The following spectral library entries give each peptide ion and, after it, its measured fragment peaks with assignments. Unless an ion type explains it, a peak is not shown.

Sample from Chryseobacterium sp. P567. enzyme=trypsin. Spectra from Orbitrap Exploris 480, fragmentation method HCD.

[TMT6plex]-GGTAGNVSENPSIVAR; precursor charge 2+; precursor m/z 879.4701
(175.119,691) (y1+)
(230.170,961) (whole tag)
(246.155,222) (y2+)
(287.192,222) (b1+)
(344.213,233) (b2+)
(445.261,383) (b3+)
(516.297,327) (b4+)
(573.321,194) (b5+)
(642.392,494) (y6+)
(687.362,659) (b6+)
(756.435,658) (y7+)
(758.435,210) (a7+)
(786.429,584) (b7+)
(870.462,866) (precursor-H2O++)
(873.464,235) (b8+)
(885.471,184) (y8+)
(972.511,542) (y9+)
(1002.504,497) (b9+)
(1071.570,212) (y10+)
(1116.547,999) (b10+)
(1242.640,602) (y12+)
(1313.674,299) (y13+)
(1471.744,236) (y15+)
Assignment confidence: 0.99

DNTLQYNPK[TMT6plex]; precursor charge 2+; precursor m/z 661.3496
(136.076,25) (immonium Y)
(187.144,52) (internal TL-CO)
(197.129,23) (internal TL-H2O)
(212.067,34) (b2-H2O+)
(213.051,22) (b2-NH3+)
(215.139,26) (internal TL)
(230.077,233) (b2+)
(230.170,121) (whole tag)
(242.150,49) (internal LQ)
(264.134,21) (internal QY-CO)
(292.128,22) (internal QY)
(303.130,50) (a3+)
(313.114,304) (b3-H2O+)
(331.125,260) (b3+)
(343.198,23) (internal TLQ)
(376.275,193) (y1+)
(426.198,89) (b4-H2O+)
(444.209,32) (b4+)
(473.328,999) (y2+)
(569.359,29) (y3-H2O+)
(570.344,37) (y3-NH3+)
(587.371,249) (y3+)
(750.434,323) (y4+)
(861.466,91) (y5-NH3+)
(878.492,170) (y5+)
(991.577,38) (y6+)
Assignment confidence: 0.99

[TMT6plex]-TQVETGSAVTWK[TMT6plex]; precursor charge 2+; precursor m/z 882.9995
(230.170,999) (whole tag)
(331.218,244) (b1+)
(376.276,711) (y1+)
(459.276,307) (b2+)
(530.352,125) (a3+)
(558.345,202) (b3+)
(562.355,237) (y2+)
(659.393,101) (a4+)
(663.402,395) (y3+)
(687.386,272) (b4+)
(762.472,131) (y4+)
(788.434,136) (b5+)
(845.458,92) (b6+)
(873.992,218) (precursor-H2O++)
(932.488,175) (b7+)
(977.559,190) (y7+)
(1003.528,212) (b8+)
(1078.612,261) (y8+)
(1102.596,285) (b9+)
(1203.638,187) (b10+)
(1207.658,227) (y9+)
(1306.724,106) (y10+)
(1434.776,99) (y11+)
Assignment confidence: 0.99

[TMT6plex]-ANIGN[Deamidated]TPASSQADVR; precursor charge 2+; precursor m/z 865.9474
(158.093,175) (y1-NH3+)
(175.119,393) (y1+)
(230.170,595) (whole tag)
(274.187,942) (y2+)
(301.207,298) (b1+)
(415.250,211) (b2+)
(585.355,140) (b4+)
(700.383,999) (b5+)
(773.436,225) (a6+)
(801.430,356) (b6+)
(856.938,403) (precursor-H2O++)
(930.468,281) (y9+)
(1031.508,903) (y10+)
Assignment confidence: 0.99